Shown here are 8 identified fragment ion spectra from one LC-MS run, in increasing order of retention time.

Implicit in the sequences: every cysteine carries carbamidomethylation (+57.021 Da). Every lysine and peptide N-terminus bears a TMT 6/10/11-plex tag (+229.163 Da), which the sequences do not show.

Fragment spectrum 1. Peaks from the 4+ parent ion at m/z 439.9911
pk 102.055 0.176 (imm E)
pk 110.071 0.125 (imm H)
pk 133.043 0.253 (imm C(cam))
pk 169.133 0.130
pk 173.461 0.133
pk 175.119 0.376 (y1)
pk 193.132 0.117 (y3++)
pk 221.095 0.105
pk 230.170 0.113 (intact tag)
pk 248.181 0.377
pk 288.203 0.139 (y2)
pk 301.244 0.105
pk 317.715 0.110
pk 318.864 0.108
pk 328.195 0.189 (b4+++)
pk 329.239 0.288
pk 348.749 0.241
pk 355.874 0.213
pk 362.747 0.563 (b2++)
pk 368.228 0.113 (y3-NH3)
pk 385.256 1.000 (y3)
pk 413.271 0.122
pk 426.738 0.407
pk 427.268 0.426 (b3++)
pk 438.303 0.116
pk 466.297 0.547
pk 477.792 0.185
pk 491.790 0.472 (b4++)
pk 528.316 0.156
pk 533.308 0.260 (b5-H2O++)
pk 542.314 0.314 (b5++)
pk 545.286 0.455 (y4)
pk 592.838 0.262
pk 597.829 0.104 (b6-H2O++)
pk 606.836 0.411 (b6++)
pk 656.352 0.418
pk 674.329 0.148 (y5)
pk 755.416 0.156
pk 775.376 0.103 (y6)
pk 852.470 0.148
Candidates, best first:
1. KHEETECPLR - high
Calculated monoisotopic mass: 1755.9343 Da
Bonds covered: 8 of 9
Species: Homo sapiens
Neutral mass: 1755.935 Da

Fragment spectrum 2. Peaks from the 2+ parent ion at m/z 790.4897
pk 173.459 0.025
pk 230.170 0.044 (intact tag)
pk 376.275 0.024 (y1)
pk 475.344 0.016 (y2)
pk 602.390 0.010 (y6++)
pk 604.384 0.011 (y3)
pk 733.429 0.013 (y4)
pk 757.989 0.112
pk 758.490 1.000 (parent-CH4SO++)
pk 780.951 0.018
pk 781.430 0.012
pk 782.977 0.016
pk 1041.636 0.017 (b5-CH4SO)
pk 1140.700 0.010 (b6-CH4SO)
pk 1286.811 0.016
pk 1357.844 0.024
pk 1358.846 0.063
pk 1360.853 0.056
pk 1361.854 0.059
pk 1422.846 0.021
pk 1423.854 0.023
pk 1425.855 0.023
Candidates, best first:
1. M(ox)KIEEVK - fairly high
Calculated monoisotopic mass: 1578.9624 Da
Bonds covered: 5 of 6
Species: Homo sapiens
Neutral mass: 1578.965 Da

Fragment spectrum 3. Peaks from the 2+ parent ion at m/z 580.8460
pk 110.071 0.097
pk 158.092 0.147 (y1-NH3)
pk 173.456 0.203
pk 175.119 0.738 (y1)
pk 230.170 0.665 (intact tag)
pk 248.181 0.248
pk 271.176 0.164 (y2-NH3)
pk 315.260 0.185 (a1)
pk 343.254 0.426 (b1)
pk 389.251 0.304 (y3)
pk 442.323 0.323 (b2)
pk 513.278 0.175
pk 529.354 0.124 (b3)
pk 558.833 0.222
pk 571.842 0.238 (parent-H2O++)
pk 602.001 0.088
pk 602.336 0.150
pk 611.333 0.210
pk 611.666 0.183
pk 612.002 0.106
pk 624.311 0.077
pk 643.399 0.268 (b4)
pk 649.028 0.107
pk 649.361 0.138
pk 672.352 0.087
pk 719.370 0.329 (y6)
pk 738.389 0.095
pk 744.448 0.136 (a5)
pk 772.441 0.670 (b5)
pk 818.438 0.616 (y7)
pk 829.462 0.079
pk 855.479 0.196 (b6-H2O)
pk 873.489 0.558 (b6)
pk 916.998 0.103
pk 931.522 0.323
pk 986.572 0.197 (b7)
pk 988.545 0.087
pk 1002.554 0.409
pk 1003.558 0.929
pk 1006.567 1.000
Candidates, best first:
1. LVSNETLR - high
Calculated monoisotopic mass: 1159.6764 Da
Bonds covered: 7 of 7
Species: Homo sapiens
Neutral mass: 1159.677 Da

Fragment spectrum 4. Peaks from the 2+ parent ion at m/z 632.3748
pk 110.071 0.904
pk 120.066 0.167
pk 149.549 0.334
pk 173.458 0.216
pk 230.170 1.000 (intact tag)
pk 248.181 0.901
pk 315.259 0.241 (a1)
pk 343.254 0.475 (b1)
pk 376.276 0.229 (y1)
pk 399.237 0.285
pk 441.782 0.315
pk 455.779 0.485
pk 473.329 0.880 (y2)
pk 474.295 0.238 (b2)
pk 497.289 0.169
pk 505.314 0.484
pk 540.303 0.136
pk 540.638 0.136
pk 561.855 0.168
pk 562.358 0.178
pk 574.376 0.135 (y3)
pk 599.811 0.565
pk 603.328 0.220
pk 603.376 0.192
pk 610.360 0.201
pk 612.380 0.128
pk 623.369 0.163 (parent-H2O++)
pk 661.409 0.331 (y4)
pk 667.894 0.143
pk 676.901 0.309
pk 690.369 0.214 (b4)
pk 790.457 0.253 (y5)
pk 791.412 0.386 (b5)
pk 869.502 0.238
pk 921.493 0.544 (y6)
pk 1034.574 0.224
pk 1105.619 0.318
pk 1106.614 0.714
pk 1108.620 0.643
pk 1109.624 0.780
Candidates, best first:
1. LMESTPK - high
Calculated monoisotopic mass: 1262.7310 Da
Bonds covered: 6 of 6
Species: Homo sapiens
Neutral mass: 1262.735 Da

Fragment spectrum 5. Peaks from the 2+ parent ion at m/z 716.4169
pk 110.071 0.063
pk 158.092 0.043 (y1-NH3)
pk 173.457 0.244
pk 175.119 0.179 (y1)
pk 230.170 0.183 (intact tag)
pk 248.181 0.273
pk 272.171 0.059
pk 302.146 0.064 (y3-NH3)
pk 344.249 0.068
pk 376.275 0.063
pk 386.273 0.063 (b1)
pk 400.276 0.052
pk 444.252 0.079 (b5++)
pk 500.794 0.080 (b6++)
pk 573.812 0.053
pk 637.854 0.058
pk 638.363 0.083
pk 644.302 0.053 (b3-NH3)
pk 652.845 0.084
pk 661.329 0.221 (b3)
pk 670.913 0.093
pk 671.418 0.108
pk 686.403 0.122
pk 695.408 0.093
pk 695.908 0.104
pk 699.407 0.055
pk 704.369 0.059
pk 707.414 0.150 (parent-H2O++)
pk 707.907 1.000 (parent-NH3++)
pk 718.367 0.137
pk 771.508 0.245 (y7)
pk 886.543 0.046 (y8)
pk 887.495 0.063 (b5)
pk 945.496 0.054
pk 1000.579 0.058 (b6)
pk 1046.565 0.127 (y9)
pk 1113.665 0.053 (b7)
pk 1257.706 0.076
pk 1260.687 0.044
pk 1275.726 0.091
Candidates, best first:
1. RCDIIIISGR - high
Calculated monoisotopic mass: 1430.8231 Da
Bonds covered: 7 of 9
Species: Homo sapiens
Neutral mass: 1430.819 Da

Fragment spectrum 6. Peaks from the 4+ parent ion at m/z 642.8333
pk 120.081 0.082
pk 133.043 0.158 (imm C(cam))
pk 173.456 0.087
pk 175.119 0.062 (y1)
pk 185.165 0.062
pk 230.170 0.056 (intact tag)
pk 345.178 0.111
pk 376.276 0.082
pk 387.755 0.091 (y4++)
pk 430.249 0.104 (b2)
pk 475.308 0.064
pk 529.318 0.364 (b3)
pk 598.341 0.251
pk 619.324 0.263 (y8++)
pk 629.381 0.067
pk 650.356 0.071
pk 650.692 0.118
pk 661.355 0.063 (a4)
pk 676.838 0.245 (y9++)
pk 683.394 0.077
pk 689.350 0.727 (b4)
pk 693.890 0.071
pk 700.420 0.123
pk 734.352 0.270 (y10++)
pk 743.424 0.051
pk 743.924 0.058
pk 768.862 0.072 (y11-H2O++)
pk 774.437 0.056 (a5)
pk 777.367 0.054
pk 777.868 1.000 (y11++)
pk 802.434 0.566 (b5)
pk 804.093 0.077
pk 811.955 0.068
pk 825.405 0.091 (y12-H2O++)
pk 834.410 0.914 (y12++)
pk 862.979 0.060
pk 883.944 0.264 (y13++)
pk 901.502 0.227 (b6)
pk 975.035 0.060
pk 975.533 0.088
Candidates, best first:
1. EAVCIVLSDDTCSDEKIR - high
Calculated monoisotopic mass: 2567.2977 Da
Bonds covered: 11 of 17
Species: Homo sapiens
Neutral mass: 2567.304 Da

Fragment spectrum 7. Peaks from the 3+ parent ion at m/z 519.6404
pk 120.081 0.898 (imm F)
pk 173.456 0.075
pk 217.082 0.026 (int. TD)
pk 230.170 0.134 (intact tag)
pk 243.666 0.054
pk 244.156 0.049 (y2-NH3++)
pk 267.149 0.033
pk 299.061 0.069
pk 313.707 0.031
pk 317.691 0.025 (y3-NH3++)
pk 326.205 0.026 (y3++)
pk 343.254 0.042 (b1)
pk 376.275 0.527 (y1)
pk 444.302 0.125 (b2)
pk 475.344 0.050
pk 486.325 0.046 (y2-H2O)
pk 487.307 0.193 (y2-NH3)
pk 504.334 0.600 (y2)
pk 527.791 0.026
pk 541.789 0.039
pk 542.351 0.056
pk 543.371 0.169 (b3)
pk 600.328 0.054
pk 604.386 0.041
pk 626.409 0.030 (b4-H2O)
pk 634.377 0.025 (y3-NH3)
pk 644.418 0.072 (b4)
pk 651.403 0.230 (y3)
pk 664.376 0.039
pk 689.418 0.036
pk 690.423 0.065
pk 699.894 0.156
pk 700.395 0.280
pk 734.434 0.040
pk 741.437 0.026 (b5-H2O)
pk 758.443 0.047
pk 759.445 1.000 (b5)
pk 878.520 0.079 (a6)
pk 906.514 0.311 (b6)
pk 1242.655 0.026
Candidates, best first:
1. LTVTDFFQK - high
Calculated monoisotopic mass: 1555.9016 Da
Bonds covered: 8 of 8
Species: Homo sapiens
Neutral mass: 1555.899 Da

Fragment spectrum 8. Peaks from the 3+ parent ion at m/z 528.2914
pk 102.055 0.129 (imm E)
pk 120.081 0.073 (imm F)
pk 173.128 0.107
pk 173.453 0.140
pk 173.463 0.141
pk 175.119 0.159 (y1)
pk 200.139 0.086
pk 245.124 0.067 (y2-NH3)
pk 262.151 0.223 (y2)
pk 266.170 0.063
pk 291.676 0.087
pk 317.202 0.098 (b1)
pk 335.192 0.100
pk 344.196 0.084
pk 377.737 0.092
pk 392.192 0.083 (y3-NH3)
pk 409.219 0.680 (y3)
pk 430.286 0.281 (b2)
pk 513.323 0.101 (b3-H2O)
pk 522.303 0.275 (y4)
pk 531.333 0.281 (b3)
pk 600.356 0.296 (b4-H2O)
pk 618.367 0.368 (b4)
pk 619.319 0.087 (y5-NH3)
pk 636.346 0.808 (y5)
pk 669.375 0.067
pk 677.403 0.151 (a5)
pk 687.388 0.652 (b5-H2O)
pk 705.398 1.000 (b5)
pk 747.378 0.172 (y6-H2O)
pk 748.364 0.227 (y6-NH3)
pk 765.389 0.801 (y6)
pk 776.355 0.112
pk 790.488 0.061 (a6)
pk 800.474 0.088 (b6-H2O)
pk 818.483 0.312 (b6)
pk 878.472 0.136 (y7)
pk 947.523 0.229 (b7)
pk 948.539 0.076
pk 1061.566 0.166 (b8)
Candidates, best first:
1. SLTSSLENIFSR - high
Calculated monoisotopic mass: 1581.8565 Da
Bonds covered: 11 of 11
Species: Homo sapiens
Neutral mass: 1581.852 Da

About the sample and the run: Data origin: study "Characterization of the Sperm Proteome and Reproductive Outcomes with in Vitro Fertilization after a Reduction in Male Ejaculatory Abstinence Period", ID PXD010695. This one is from Homo sapiens. Experimental condition: material: sperm from semen; clinical group: normal. Protease for the digest: trypsin. Instrument: Orbitrap Fusion, HCD.